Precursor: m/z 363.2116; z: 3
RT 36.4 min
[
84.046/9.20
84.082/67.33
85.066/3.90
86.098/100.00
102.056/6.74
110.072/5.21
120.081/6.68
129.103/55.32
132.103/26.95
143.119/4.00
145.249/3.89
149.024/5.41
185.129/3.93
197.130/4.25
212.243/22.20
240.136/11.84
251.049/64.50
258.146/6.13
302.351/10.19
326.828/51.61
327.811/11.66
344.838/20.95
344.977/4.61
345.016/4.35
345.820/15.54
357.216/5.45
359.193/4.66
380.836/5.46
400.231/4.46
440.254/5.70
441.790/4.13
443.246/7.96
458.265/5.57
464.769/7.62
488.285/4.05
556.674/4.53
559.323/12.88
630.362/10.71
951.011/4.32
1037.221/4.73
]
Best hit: KEVTAAREAL, probability 0.99
Theoretical neutral mass: 1086.6033 Da
Matched intensity: 47%
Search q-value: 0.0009
Protein match: Pre-mRNA-processing factor 19 (PRPF19, Q9UMS4)
Observed mass: 1086.613 Da
Order not fixed by the main ion series: K1-E2, R7-E8
Annotated peaks:
86.10 immonium L/I
84.08 immonium K-NH3
132.10 y1
559.32 y5
240.14 b2-H2O
630.36 y6
84.05 immonium E-H2O
443.25 b8++
102.06 immonium E
258.15 b2
440.25 b4-H2O
458.27 b4
357.22 b3
400.23 TAAR internal
488.29 y4
185.13 y2-H2O

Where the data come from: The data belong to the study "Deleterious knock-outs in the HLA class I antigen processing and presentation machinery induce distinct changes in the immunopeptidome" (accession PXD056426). Species of origin: Homo sapiens. The study examines how knocking out single genes of the HLA class I antigen processing and presentation machinery (B2M, TAP1, TAP2, TAPBP, IRF2, PDIA3, ERAP1, GANAB, SPPL3, CANX, CALR) in isogenic HAP1 cells changes the presented immunopeptidome compared with wild type cells. Three biological replicates per clone were immunoprecipitated for HLA-I peptides and measured by DDA and DIA, alongside shotgun proteomics. Which protease was used? None; the peptides were measured undigested. MS/MS on Q Exactive HF, fragmentation by HCD.